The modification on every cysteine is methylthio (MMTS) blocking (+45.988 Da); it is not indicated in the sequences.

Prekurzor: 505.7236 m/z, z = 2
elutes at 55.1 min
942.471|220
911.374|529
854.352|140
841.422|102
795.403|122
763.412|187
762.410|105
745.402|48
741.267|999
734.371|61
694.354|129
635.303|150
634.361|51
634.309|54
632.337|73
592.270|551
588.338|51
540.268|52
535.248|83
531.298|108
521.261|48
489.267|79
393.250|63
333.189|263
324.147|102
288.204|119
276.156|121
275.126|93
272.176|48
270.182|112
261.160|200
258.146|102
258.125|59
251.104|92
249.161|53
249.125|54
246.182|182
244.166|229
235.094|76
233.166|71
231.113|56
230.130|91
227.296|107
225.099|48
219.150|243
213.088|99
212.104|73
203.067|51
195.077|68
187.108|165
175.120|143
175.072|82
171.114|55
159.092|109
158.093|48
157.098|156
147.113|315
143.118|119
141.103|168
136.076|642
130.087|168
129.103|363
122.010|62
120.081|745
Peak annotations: y1 (175.120), y3 (333.189), y5 (535.248), y6 (592.270), y7 (741.267), y8 (854.352), y9 (911.374), b2 (157.098), b3 (270.182), y1-17 (158.093), a2 (129.103)
Peptide call: VGLCGSDTGR (prob. 99%)
Modifications: only the fixed ones
Calculated monoisotopic mass: 1009.4321 Da
Bonds covered: 7 of 9
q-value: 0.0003
Measured neutral mass: 1009.433 Da
Order not fixed by the main ion series: S6-D7, T8-G9

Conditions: The sample was taken from Arabidopsis thaliana. Recorded for this sample: strain: Col-0; material: seedlings, 7-day-old; extract: streptavidin pull-down of biotinylated proteins, on-bead trypsin digest. The digesting enzyme was trypsin. The spectra come from Orbitrap Exploris 480, and fragmentation was by HCD.